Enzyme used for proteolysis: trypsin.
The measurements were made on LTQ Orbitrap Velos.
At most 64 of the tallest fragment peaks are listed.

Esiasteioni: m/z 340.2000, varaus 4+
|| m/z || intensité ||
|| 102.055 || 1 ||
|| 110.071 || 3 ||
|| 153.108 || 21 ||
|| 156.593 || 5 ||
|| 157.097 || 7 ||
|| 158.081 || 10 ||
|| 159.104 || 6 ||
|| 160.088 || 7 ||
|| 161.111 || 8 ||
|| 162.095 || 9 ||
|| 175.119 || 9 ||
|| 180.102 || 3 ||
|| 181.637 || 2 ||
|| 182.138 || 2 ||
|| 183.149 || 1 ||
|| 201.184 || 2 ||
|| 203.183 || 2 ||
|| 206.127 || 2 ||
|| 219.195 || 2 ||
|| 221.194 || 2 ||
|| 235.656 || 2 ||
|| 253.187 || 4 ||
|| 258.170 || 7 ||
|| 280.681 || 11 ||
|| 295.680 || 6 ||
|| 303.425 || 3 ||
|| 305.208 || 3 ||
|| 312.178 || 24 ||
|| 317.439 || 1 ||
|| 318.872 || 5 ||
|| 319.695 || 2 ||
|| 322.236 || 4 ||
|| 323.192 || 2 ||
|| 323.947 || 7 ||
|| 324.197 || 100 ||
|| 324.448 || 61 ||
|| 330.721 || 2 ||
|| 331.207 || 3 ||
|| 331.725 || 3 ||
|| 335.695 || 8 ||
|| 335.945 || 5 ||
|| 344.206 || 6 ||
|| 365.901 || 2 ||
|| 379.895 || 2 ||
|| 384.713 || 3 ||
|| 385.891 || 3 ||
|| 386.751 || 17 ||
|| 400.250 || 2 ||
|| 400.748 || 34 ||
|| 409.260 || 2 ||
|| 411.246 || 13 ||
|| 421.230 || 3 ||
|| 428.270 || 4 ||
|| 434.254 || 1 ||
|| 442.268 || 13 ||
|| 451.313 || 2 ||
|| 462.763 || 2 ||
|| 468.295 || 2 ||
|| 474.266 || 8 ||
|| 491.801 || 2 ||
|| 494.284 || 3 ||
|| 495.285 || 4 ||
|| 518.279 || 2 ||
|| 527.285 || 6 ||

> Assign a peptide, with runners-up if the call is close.
1) [+304.2054]-ERPIM[+15.9949]VHR, 0.90

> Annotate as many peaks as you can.
102.06 [immonium E]; 110.07 [immonium H]; 156.59 [y2++]; 175.12 [y1+]; 206.13 [y3++]; 295.68 [b2++]; 312.18 [y2+]; 324.20 [parent-CH4SO++++]; 324.45 [parent-CH4SO++++ M+1]; 335.70 [parent-H2O++++]; 335.95 [parent-NH3++++]; 344.21 [b3++]; 384.71 [y6++]; 400.75 [b4++]; 411.25 [y3+]; 434.25 [b1+]; 462.76 [y7++]; 474.27 [b5++]; 494.28 [y4-CH4SO+]

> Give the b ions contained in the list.
b1, b2, b3, b4 and b5.

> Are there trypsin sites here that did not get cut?
No missed sites.